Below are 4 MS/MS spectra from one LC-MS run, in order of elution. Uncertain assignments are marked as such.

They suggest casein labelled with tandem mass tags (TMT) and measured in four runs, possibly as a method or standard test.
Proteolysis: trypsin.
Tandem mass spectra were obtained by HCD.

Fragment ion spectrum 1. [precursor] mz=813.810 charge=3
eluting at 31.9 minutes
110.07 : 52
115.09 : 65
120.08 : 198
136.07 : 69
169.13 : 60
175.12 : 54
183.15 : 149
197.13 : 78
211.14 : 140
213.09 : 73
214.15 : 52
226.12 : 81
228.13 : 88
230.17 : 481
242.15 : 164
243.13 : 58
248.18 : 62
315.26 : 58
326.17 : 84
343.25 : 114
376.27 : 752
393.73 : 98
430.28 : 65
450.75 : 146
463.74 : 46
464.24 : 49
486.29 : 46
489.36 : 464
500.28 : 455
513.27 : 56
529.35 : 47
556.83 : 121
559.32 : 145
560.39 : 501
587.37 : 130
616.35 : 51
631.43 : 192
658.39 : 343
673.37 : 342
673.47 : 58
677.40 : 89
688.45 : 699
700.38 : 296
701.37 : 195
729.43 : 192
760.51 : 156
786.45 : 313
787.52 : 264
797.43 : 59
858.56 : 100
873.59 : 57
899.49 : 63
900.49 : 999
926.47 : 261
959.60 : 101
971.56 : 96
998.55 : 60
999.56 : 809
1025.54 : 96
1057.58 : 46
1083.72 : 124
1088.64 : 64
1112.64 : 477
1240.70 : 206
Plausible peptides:
1. [TMT6plex]-INQDPQ[Deamidated]VM[Oxidation]LAPLISIALK[TMT6plex], 85%
2. [TMT6plex]-IN[Deamidated]QDPQVM[Oxidation]LAPLISIALK[TMT6plex], 5%
The site of the modification is ambiguous.
Intensity explained: 29%
Bonds covered: 12 of 17
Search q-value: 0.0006
Stretches of unproven order: N2-D4, M8-A10, P11-L12
Matched peaks under the best match:
110.07 : 52 [?]
115.09 : 65 [?]
120.08 : 198 [?]
136.07 : 69 [?]
169.13 : 60 [?]
175.12 : 54 [?]
183.15 : 149 [?]
197.13 : 78 [?]
211.14 : 140 [?]
213.09 : 73 [?]
214.15 : 52 [?]
226.12 : 81 [?]
228.13 : 88 [?]
230.17 : 481 [intact tag]
242.15 : 164 [?]
243.13 : 58 [?]
248.18 : 62 [?]
315.26 : 58 [a1+]
326.17 : 84 [internal PQ[Deamidated]V]
343.25 : 114 [b1+]
376.27 : 752 [y1+]
393.73 : 98 [?]
430.28 : 65 [?]
450.75 : 146 [?]
463.74 : 46 [?]
464.24 : 49 [?]
486.29 : 46 [?]
489.36 : 464 [y2+]
500.28 : 455 [?]
513.27 : 56 [?]
529.35 : 47 [?]
556.83 : 121 [?]
559.32 : 145 [?]
560.39 : 501 [y3+]
587.37 : 130 [?]
616.35 : 51 [?]
631.43 : 192 [?]
658.39 : 343 [?]
673.37 : 342 [?]
673.47 : 58 [y4+]
677.40 : 89 [?]
688.45 : 699 [?]
700.38 : 296 [b4+]
701.37 : 195 [?]
729.43 : 192 [?]
760.51 : 156 [y5+]
786.45 : 313 [?]
787.52 : 264 [?]
797.43 : 59 [b5+]
858.56 : 100 [?]
873.59 : 57 [y6+]
899.49 : 63 [?]
900.49 : 999 [?]
926.47 : 261 [b6+]
959.60 : 101 [?]
971.56 : 96 [?]
998.55 : 60 [?]
999.56 : 809 [?]
1025.54 : 96 [b7+]
1057.58 : 46 [?]
1083.72 : 124 [y8+]
1088.64 : 64 [?]
1112.64 : 477 [?]
1240.70 : 206 [?]

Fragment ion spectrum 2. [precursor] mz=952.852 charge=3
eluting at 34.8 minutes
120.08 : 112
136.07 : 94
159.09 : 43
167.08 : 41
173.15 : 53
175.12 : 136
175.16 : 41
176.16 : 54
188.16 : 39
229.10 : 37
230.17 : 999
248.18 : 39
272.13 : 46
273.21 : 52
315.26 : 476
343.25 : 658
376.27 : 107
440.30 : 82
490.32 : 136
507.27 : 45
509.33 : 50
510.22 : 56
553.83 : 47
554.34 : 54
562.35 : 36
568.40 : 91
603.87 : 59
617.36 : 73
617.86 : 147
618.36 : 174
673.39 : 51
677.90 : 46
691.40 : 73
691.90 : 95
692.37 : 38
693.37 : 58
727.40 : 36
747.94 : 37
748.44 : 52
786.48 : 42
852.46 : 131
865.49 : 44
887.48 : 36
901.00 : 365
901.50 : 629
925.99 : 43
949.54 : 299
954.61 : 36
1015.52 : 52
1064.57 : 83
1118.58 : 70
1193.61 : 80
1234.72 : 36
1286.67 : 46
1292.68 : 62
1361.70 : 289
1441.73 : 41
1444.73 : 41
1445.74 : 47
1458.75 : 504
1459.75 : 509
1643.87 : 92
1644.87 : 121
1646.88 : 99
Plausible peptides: unassigned

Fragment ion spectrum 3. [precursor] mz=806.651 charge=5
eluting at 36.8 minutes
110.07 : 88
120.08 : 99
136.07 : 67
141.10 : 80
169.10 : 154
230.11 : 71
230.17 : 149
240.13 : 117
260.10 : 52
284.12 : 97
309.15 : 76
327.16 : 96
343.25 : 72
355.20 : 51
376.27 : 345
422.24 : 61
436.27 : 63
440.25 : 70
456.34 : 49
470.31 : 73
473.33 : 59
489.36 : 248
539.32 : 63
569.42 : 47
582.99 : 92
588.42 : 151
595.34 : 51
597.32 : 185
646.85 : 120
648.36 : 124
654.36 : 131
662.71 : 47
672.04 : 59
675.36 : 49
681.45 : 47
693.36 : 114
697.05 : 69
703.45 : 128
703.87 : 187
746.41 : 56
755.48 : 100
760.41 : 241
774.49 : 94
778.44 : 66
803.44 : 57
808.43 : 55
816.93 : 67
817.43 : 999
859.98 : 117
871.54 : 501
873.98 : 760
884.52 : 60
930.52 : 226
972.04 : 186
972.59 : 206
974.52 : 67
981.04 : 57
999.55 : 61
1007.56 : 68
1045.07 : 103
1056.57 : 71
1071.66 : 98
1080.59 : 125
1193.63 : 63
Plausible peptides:
1. [TMT6plex]-LLLADEN[Deamidated]GHVGGINLLTAGAMAGVPAASLVTPADVIK[TMT6plex] with an M+1 precursor, 90%
Intensity explained: 80%
Bonds covered: 26 of 36
Stretches of unproven order: A4-D5, A18-G19, M21-L29
Matched peaks:
110.07 : 88 [imm. H]
120.08 : 99 [?]
136.07 : 67 [?]
141.10 : 80 [internal PA-CO]
169.10 : 154 [internal PA]
230.11 : 71 [internal TAG]
230.17 : 149 [intact tag]
240.13 : 117 [internal PAA]
260.10 : 52 [internal GAM]
284.12 : 97 [internal PAD]
309.15 : 76 [?]
327.16 : 96 [internal PAAS]
343.25 : 72 [b1+]
355.20 : 51 [?]
376.27 : 345 [y1+]
422.24 : 61 [?]
436.27 : 63 [y6++]
440.25 : 70 [internal PAASL]
456.34 : 49 [b2+]
470.31 : 73 [?]
473.33 : 59 [?]
489.36 : 248 [y2+]
539.32 : 63 [internal PAASLV]
569.42 : 47 [b3+]
582.99 : 92 [?]
588.42 : 151 [y3+]
595.34 : 51 [?]
597.32 : 185 [b9++]
646.85 : 120 [b10++]
648.36 : 124 [?]
654.36 : 131 [?]
662.71 : 47 [?]
672.04 : 59 [?]
675.36 : 49 [b11++]
681.45 : 47 [?]
693.36 : 114 [?]
697.05 : 69 [?]
703.45 : 128 [y4+]
703.87 : 187 [b12++]
746.41 : 56 [?]
755.48 : 100 [b5+]
760.41 : 241 [b13++]
774.49 : 94 [y5+]
778.44 : 66 [?]
803.44 : 57 [?]
808.43 : 55 [b14-H2O++]
816.93 : 67 [?]
817.43 : 999 [b14++]
859.98 : 117 [?]
871.54 : 501 [y6+]
873.98 : 760 [b15++]
884.52 : 60 [b6+]
930.52 : 226 [b16++]
972.04 : 186 [b17-H2O++]
972.59 : 206 [y7+]
974.52 : 67 [?]
981.04 : 57 [b17++]
999.55 : 61 [b7+]
1007.56 : 68 [b18-H2O++]
1045.07 : 103 [b19++]
1056.57 : 71 [b8+]
1071.66 : 98 [y8+]
1080.59 : 125 [b20++]
1193.63 : 63 [b9+]

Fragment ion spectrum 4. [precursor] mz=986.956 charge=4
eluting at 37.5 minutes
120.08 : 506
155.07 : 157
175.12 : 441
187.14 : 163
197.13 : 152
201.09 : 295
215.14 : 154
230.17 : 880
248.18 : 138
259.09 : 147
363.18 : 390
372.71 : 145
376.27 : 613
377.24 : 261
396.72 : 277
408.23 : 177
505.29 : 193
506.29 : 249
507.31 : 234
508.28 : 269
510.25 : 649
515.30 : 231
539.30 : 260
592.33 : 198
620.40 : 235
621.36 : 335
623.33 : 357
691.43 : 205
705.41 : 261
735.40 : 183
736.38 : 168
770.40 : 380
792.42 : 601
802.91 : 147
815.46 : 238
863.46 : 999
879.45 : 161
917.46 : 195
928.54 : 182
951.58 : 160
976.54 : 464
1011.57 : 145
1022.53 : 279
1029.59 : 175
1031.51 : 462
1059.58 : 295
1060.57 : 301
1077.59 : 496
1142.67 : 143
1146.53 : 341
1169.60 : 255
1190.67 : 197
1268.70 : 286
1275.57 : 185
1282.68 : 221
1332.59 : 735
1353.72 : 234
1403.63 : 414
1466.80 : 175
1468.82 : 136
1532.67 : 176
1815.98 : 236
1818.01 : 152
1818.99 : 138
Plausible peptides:
1. [TMT6plex]-FMLNGALTIGTM[Oxidation]DGANVEMAEEAGEDNFFIFGMR with an M+1 precursor, 50%
2. [TMT6plex]-FMLNGALTIGTMDGANVEM[Oxidation]AEEAGEDNFFIFGMR with an M+1 precursor, 45%
The site of the modification is ambiguous.
Matched peaks under the best match:
120.08 : 506 [imm. F]
155.07 : 157 [?]
175.12 : 441 [y1+]
187.14 : 163 [internal LT-CO]
197.13 : 152 [internal LT-H2O]
201.09 : 295 [internal AE]
215.14 : 154 [internal LT]
230.17 : 880 [intact tag]
248.18 : 138 [?]
259.09 : 147 [internal EE]
363.18 : 390 [y3+]
372.71 : 145 [?]
376.27 : 613 [?]
377.24 : 261 [b1+]
396.72 : 277 [?]
408.23 : 177 [?]
505.29 : 193 [?]
506.29 : 249 [?]
507.31 : 234 [?]
508.28 : 269 [b2+]
510.25 : 649 [y4+]
515.30 : 231 [?]
539.30 : 260 [?]
592.33 : 198 [?]
620.40 : 235 [?]
621.36 : 335 [b3+]
623.33 : 357 [y5+]
691.43 : 205 [?]
705.41 : 261 [?]
735.40 : 183 [b4+]
736.38 : 168 [?]
770.40 : 380 [y6+]
792.42 : 601 [b5+]
802.91 : 147 [?]
815.46 : 238 [?]
863.46 : 999 [b6+]
879.45 : 161 [?]
917.46 : 195 [y7+]
928.54 : 182 [?]
951.58 : 160 [?]
976.54 : 464 [b7+]
1011.57 : 145 [?]
1022.53 : 279 [?]
1029.59 : 175 [?]
1031.51 : 462 [y8+]
1059.58 : 295 [b8-H2O+]
1060.57 : 301 [b8-NH3+]
1077.59 : 496 [b8+]
1142.67 : 143 [?]
1146.53 : 341 [y9+]
1169.60 : 255 [?]
1190.67 : 197 [b9+]
1268.70 : 286 [?]
1275.57 : 185 [y10+]
1282.68 : 221 [?]
1332.59 : 735 [y11+]
1353.72 : 234 [?]
1403.63 : 414 [y12+]
1466.80 : 175 [?]
1468.82 : 136 [?]
1532.67 : 176 [y13+]
1815.98 : 236 [?]
1818.01 : 152 [?]
1818.99 : 138 [?]